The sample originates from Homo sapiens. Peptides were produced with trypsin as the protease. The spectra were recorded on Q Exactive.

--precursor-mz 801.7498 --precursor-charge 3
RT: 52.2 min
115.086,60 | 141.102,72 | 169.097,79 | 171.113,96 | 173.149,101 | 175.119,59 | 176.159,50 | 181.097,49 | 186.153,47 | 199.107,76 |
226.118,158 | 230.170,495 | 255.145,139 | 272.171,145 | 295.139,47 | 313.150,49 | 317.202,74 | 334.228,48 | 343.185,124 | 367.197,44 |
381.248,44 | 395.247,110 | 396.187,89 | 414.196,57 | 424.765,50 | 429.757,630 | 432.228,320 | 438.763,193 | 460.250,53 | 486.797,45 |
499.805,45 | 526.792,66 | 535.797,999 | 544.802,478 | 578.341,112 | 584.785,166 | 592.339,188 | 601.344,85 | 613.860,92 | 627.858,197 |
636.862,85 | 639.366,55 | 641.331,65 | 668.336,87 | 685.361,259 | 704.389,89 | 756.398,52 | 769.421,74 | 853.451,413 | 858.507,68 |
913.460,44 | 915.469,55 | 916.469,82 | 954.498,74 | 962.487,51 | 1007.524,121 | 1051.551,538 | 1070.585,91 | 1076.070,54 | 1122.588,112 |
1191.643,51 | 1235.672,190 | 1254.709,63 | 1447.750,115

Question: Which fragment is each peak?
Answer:
175.12	y(1)
272.17	y(2)
460.25	y(4)
685.36	y(6)
343.19	y(6)²⁺
756.40	y(7)
853.45	y(8)
954.50	y(9)
1051.55	y(10)
1122.59	y(11)
1235.67	y(12)
1447.75	y(14)
317.20	b(1)
432.23	b(2)
395.25	b(3)²⁺
584.79	b(6)²⁺
641.33	b(7)²⁺
255.15	y(2)-NH3
668.34	y(6)-NH3
858.51	b(4)-H3PO4
429.76	b(4)-H3PO4²⁺
1070.59	b(6)-H3PO4
535.80	b(6)-H3PO4²⁺
592.34	b(7)-H3PO4²⁺
1254.71	b(8)-H3PO4
627.86	b(8)-H3PO4²⁺
141.10	int. AP-CO
169.10	int. AP
171.11	int. PT-CO
181.10	int. PT-H2O
199.11	int. PT
226.12	int. PQ
295.14	int. PQS-H2O
313.15	int. PQS
367.20	int. APTP
414.20	int. PQST
230.17	whole tag

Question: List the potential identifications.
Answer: [TMT6plex]-SDK[TMT6plex]S[Phospho]PDLAPTPAPQSTPR
Estimated confidence: confident
Other possibilities: none found

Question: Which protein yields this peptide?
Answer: Eukaryotic translation initiation factor 2A (EIF2A, Q9BY44), residues 503 to 520.

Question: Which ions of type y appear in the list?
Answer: y1, y2, y4, y6, y7, y8, y9, y10, y11, y12 and y14.